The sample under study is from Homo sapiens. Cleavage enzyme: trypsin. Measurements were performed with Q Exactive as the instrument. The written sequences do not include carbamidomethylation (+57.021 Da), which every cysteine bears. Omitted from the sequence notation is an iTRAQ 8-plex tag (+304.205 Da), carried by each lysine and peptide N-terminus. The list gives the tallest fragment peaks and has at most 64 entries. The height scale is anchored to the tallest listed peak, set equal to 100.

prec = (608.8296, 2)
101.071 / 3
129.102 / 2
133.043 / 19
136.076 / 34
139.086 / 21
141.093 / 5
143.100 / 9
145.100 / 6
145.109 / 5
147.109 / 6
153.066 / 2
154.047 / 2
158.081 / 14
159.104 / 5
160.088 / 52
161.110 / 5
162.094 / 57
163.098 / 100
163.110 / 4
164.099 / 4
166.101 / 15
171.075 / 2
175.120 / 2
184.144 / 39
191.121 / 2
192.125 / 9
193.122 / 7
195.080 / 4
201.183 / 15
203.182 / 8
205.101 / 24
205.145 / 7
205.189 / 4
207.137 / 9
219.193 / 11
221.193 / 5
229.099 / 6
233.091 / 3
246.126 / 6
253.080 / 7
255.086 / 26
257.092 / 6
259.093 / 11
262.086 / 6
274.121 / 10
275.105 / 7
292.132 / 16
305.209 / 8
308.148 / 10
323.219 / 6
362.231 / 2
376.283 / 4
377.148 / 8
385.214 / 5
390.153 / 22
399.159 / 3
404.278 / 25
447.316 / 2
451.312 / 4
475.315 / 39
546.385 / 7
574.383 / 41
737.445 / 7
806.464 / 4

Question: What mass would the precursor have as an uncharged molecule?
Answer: The neutral mass is 1215.645 Da, from (m/z − 1.00728) × 2.

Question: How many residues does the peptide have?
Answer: Its length is 8 residues.

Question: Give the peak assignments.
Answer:
292.132 y2 +CL
404.278 b1 +V
475.315 b2 +A
574.383 b3 +V
737.445 b4 +Y
274.121 y2-18
806.464 b5-18
376.283 a1
447.316 a2
546.385 a3
133.043 immonium C(cam)
136.076 immonium Y
305.209 intact tag

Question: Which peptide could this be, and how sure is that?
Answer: VAVYSTCL - 0.95

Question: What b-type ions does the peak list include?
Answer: b1, b2, b3 and b4.

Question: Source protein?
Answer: Laminin subunit beta-1 (LAMB1, P07942), residues 1779 to 1786.

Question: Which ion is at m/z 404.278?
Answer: m/z 404.278 is b1: the first residue (V), charge 1+.